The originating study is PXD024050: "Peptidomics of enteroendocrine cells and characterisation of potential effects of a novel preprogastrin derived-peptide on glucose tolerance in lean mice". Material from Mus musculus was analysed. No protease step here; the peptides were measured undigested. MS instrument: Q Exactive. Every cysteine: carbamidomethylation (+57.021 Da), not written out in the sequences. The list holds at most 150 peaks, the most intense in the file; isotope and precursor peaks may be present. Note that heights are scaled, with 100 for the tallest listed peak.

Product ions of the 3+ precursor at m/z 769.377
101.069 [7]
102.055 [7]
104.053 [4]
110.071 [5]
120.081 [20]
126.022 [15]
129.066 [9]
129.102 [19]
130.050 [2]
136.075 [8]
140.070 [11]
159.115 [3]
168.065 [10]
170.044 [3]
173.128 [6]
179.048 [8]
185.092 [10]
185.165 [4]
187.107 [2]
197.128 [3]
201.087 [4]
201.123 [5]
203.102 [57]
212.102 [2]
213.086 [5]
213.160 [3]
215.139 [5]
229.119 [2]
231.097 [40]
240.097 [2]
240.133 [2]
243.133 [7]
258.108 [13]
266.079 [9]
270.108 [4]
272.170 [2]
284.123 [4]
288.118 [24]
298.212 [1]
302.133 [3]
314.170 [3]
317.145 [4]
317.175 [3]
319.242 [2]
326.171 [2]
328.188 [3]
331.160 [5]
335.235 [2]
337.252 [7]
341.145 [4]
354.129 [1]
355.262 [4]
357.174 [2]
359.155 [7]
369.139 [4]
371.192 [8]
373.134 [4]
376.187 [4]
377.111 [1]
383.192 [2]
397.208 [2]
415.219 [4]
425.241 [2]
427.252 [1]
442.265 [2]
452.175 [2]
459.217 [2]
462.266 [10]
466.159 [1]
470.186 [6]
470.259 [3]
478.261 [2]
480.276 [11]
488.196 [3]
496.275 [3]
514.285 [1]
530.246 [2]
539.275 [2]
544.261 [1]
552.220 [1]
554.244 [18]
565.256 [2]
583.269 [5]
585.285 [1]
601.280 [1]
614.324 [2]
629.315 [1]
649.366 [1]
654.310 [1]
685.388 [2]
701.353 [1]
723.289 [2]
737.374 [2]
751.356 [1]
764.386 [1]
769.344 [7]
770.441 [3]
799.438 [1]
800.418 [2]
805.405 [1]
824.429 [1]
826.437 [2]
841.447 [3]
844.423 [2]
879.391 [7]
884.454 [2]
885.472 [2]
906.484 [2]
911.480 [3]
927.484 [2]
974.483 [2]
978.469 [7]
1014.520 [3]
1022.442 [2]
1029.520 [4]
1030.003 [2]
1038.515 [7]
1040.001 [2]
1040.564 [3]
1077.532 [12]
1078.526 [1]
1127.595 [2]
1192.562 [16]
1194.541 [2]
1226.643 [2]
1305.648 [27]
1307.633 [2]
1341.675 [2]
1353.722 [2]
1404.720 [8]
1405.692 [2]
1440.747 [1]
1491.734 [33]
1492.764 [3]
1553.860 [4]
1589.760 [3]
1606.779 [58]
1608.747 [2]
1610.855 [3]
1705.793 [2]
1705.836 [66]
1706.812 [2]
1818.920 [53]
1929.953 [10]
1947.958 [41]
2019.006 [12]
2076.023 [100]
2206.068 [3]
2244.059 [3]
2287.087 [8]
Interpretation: TEGAELVDSVLDVVRKEAESC
Assignment confidence: 0.99
Mods: only the fixed ones
Chemical formula: C95H160N26O38S
Matched intensity: 70%
Cleavages seen: 17 of 20
Order taken from the database: T1-E2, K16-E17, A18-E19
Identified fragments:
179.048,y1
266.079,y2
466.159,y4
723.289,y6
879.391,y7
978.469,y8
1077.532,y9
539.275,y9²⁺
1192.562,y10
1305.648,y11
1404.720,y12
1491.734,y13
1606.779,y14
1705.836,y15
1818.920,y16
1947.958,y17
974.483,y17²⁺
2019.006,y18
2076.023,y19
1038.515,y19²⁺
231.097,b2
288.118,b3
359.155,b4
488.196,b5
601.280,b6
377.111,y3-H2O
737.374,y13-H2O²⁺
1589.760,y14-NH3
844.423,y15-H2O²⁺
1929.953,y17-H2O
1029.520,y19-H2O²⁺
1030.003,y19-NH3²⁺
213.086,b2-H2O
270.108,b3-H2O
341.145,b4-H2O
470.186,b5-H2O
583.269,b6-H2O
203.102,a2
331.160,a4
101.069,internal GA-CO
129.066,internal GA
185.165,internal LV-CO
187.107,internal SV
201.087,internal AE
201.123,internal LD-CO
213.160,internal LV
215.139,internal EL-CO
229.119,internal LD
240.097,internal EGA-H2O
243.133,internal EL
258.108,internal EGA
284.123,internal VDS-H2O
302.133,internal VDS
314.170,internal AEL
328.188,internal LVD
371.192,internal GAEL
415.219,internal LVDS
427.252,internal VLDV
102.055,imm(E)
1078.526,y9+i